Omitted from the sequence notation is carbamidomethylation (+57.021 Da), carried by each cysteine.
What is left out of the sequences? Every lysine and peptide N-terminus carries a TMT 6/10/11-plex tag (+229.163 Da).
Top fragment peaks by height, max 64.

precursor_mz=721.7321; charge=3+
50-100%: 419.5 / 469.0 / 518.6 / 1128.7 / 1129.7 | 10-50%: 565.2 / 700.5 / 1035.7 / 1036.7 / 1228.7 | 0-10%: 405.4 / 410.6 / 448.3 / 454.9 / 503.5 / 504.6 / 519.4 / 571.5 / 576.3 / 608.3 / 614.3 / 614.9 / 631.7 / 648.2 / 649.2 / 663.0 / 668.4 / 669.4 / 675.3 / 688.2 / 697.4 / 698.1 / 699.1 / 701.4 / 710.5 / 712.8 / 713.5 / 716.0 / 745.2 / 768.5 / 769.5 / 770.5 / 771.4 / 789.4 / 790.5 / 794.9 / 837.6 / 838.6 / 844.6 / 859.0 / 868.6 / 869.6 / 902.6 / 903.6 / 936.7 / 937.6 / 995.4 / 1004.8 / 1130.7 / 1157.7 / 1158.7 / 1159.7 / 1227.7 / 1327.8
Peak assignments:
- b5^2, 419.5
- b6^2, 469.0
- b7^2, 518.6
- y9, 1128.7
- y9^2, 565.2
- b4, 700.5
- b7, 1035.7
- b7 13C, 1036.7
- b4 13C, 701.4
- y10, 1227.7
- b5, 837.6
- b6, 936.7
- y6, 789.4
- b11^2, 745.2
- b5 13C, 838.6
- b6 13C, 937.6
- y7, 902.6
- y4, 576.3
- y6 13C, 790.5
- b3, 571.5
- y7 13C, 903.6
- y3, 448.3
Rank 1: EVLEHVVPELNVQCLR (prob. 99%)
Modifications: only the fixed ones; Elemental formula: C92[13C]4H160N25[15N]O28S; Calculated mass: 2162.1721 Da; Error: +1.1 ppm; Intensity explained: 67%; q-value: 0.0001; Source protein: Signal-induced proliferation-associated 1-like protein 1 (SIPA1L1, O43166); Protein positions: 572-587; Organism: Homo sapiens; Residues the ladder does not order: E1-L3, P8-E9, C14-R16

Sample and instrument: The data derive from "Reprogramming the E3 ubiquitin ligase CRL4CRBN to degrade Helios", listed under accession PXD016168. The sample is from Homo sapiens. Proteins were proteolysed with trypsin. Instrument used: Orbitrap Fusion Lumos. Fragmentation used: CID. Fragment masses are of low resolution, good to about 0.5 m/z.